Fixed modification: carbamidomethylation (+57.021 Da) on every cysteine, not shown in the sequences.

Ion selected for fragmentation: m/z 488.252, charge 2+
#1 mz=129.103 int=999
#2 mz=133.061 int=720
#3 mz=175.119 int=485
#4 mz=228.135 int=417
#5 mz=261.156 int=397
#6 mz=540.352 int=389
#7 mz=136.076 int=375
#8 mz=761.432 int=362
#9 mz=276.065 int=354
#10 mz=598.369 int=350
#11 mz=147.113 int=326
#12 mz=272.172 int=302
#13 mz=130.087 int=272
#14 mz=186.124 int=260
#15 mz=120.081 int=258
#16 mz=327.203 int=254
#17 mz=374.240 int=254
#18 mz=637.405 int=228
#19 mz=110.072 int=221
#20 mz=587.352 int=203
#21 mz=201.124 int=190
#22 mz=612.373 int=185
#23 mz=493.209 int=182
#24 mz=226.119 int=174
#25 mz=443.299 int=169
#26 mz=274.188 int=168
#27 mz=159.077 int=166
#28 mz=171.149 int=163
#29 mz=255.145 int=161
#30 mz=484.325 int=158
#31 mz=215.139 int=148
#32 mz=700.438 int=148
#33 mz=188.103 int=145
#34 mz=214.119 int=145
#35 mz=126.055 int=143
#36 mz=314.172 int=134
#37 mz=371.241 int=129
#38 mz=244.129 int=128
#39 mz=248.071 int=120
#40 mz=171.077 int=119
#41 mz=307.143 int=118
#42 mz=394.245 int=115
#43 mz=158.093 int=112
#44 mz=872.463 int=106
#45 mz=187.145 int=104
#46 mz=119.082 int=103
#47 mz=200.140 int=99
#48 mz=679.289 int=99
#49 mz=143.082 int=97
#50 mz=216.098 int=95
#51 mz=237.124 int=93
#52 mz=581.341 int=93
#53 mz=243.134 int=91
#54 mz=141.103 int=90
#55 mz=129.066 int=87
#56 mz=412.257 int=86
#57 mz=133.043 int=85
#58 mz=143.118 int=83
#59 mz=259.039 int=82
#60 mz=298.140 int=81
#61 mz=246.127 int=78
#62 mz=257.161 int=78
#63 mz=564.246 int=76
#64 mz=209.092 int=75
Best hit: DCLNVLNK, almost certain
Modifications: only the fixed ones | Explained intensity: 26% | Cleavages seen: 5 of 7 | Protein: Prefoldin subunit 5 (Pfdn5, Q9WU28) | Organism: Mus musculus | Neutral mass: 974.489 Da
Peaks accounted for:
* 129.103 = y1-H2O
* 261.156 = y2
* 276.065 = b2
* 147.113 = y1
* 130.087 = y1-NH3
* 374.240 = y3
* 587.352 = y5
* 700.438 = y6
* 244.129 = y2-NH3
* 248.071 = a2
* 133.043 = immonium C(cam)

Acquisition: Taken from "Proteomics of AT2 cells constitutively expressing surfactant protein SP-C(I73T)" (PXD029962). Taxonomy: Mus musculus. Sample conditions: strain: C57BL/6J; material: isolated lung alveolar type 2 cells; genotype: wild type (WT/CreERT). The protease here was trypsin. Setup: Q Exactive HF, HCD.